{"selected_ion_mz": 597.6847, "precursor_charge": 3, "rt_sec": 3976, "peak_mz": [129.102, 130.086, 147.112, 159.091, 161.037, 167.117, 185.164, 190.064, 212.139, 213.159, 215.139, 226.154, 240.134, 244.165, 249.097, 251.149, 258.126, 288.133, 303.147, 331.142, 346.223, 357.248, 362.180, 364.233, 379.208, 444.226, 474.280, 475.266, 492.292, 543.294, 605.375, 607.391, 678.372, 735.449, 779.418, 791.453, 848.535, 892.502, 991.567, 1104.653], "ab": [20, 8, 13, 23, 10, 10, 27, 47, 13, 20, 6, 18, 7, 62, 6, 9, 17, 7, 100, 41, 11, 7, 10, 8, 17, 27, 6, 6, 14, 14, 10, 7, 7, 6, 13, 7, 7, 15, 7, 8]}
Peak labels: 147.112 -> y1; 244.165 -> y2; 357.248 -> y3; 607.391 -> y5; 735.449 -> y6; 848.535 -> y7; 331.142 -> b2; 444.226 -> b3; 543.294 -> b4; 129.102 -> y1-H2O; 130.086 -> y1-NH3; 226.154 -> y2-H2O; 190.064 -> a1; 303.147 -> a2; 185.164 -> int LV-CO; 213.159 -> int LV; 215.139 -> int IT; 251.149 -> int HL; 288.133 -> int TW; 364.233 -> int HLI; 379.208 -> int IQH; 492.292 -> int IQHL; 159.091 -> immonium W
Likeliest peptide: (+57.02)-C(+57.02)ILVITWIQHLIPK - 0.70
Observed mass: 1790.032 Da

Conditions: Protease used: trypsin. Fragmented by HCD.